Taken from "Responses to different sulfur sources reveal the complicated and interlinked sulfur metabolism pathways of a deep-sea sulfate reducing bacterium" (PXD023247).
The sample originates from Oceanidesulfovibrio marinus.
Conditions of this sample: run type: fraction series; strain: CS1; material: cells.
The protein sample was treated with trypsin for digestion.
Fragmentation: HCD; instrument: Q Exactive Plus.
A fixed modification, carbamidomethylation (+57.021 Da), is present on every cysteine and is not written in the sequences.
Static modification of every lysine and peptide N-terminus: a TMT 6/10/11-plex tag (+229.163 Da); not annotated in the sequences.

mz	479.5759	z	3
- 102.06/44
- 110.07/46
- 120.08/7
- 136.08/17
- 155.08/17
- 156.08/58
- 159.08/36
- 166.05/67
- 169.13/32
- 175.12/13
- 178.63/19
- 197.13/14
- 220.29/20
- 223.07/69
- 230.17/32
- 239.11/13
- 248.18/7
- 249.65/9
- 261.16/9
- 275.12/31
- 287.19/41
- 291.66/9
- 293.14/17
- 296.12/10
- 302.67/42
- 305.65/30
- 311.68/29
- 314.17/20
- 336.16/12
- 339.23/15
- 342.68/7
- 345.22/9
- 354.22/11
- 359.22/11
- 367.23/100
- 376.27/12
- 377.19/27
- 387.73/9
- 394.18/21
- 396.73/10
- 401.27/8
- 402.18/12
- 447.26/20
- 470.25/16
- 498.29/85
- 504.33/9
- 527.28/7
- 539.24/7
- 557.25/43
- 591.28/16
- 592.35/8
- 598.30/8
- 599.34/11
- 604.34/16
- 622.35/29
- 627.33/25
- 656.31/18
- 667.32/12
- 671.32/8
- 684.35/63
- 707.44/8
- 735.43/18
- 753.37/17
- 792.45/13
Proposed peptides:
#1 GPNEGPVYTHH 0.99
Mods: only the fixed ones; Calculated monoisotopic mass: 1435.7047 Da; Mass error: +0.8 ppm; Explained intensity: 42%; Bond coverage: 9 of 10; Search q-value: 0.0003; Protein's organism: Oceanidesulfovibrio marinus; Measured neutral mass: 1435.706 Da; Cleavage: one end was not made by the enzyme; Residues whose order the peaks leave open: P2-N3
Peak annotations: immonium E at 102.06, immonium H at 110.07, immonium Y at 136.08, y1 at 156.08, intact tag at 230.17, y2-H2O at 275.12, b1 at 287.19, y2 at 293.14, y6++ at 377.19, y3 at 394.18, internal YTH at 402.18, b3 at 498.29, y4-H2O at 539.24, y4 at 557.25, internal PVYTH at 598.30, b4 at 627.33, y5 at 656.31, b5-NH3 at 667.32, b5 at 684.35, y6 at 753.37